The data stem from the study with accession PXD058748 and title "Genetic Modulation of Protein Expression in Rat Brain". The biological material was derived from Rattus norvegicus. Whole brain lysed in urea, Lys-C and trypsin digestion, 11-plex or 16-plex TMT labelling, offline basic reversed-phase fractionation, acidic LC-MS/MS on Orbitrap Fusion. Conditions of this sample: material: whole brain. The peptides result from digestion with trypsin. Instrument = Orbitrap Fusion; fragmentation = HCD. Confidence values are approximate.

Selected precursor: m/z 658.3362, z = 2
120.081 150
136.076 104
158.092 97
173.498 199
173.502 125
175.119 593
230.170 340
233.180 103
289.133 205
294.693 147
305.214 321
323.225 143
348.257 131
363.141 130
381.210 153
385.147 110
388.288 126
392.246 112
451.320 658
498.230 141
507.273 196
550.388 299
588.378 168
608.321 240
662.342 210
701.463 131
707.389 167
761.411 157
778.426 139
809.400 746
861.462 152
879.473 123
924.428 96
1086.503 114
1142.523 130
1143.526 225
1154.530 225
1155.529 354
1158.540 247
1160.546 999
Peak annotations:
ion	m/z
y1 +R	175.119
y7	809.400
y8 +D	924.428
b1 +[TMTpro]-S	392.246
b2 +D	507.273
b3 +T	608.321
b4 +V	707.389
b5 +A	778.426
b6 +T	879.473
y1-NH3	158.092
y2-NH3	289.133
b6-H2O	861.462
cleaved tag	305.214
Proposed peptide: [TMTpro]-SDTVATMMR
Match confidence: very strong
Close rivals: n/a
Mods: a TMTpro tag on the N-terminus
Formula: C47[13C]7H95N13[15N]2O18S2
Monoisotopic mass: 1314.6596 Da
Mass error: -1.4 ppm
Bond coverage: 7 of 8
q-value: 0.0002